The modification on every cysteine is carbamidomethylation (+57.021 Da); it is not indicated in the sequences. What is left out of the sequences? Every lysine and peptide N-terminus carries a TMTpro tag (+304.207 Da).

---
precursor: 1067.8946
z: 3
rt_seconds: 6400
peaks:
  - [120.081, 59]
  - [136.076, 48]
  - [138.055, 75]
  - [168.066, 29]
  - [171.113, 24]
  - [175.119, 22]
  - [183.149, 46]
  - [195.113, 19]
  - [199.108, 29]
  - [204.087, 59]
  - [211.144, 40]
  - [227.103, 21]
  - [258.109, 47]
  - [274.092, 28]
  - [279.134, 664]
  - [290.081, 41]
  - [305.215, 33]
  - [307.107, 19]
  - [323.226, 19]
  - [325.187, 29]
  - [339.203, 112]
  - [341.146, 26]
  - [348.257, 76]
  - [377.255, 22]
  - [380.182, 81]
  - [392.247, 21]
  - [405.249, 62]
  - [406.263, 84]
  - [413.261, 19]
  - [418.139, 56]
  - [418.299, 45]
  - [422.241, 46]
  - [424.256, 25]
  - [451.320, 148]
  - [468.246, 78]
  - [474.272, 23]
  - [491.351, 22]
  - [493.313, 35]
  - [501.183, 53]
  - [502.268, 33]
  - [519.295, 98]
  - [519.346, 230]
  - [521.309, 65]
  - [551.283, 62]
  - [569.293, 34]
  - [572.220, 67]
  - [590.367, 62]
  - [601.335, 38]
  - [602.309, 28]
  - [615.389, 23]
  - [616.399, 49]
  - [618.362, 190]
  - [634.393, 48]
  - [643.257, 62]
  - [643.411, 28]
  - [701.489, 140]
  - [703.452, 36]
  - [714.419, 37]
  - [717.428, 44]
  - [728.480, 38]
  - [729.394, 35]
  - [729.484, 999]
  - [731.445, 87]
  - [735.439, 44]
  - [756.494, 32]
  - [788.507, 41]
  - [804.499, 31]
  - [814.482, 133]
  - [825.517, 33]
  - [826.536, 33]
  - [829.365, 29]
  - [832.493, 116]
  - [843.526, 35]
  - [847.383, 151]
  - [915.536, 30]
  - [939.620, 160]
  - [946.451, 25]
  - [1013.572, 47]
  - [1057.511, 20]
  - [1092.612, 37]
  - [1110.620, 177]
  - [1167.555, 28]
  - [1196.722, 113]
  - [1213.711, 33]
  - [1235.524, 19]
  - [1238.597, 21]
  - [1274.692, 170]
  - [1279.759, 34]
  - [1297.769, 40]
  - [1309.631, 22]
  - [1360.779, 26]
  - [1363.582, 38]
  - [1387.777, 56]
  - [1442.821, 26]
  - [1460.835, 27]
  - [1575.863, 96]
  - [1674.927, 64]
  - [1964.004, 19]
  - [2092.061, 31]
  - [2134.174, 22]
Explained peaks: y_2 = 279.134; y_3 = 380.182; y_9 = 1013.572; y_10 = 1110.620; b_1 = 406.263; b_2 = 519.346; b_3 = 616.399; b_4 = 729.484; b_5 = 826.536; b_6 = 939.620; b_8 = 1196.722; b_9 = 1297.769; b_10 = 1460.835; b_11 = 1575.863; b_12 = 1674.927; b_14 = 1964.004; b_15 = 2092.061; y_10-H2O = 1092.612; b_9-H2O = 1279.759; b_10-H2O = 1442.821; a_2 = 491.351; a_4 = 701.489; internal TP-CO = 171.113; internal LP-CO = 183.149; internal PP = 195.113; internal TP = 199.108; internal LP = 211.144; internal QE = 258.109; internal CE = 290.081; internal PLN = 325.187; internal PLQ = 339.203; internal PPPL = 405.249; internal CEQ = 418.139; internal PPLN = 422.241; internal PLNV = 424.256; internal PLQE = 468.246; internal PPPLN = 519.295; internal PPLNV = 521.309; internal PLQET = 569.293; internal PPPLNV = 618.362; internal PPLNVL = 634.393; Y immonium = 136.076; whole tag = 305.215
Ranking:
* TLPIPLQETYDVCEQPPPLNVLTPY [almost certain, 99%]
Modifications: only the fixed ones
Formula: C141[13C]7H230N30[15N]2O44S
Error: -0.6 ppm
Intensity explained: 62%
Bonds covered: 16 of 24
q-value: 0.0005
Protein: Actin-binding protein WASF1 (Wasf1, Q5BJU7)
Protein's organism: Rattus norvegicus
Observed mass: 3200.662 Da
Cleavage: one end was not made by the enzyme
Residues the ladder does not order: Q7-E8, C13-E14, P17-L22, P24-Y25

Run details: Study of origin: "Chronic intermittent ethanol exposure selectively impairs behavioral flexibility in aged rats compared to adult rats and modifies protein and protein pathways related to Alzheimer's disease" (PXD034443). Source species: Rattus norvegicus. Sample conditions: material: hippocampus; time: aged (70 weeks old at start); tmt mix: ethanol gavage and water gavage rats; fraction: 3. Cleaved with trypsin. Measured on Q Exactive HF.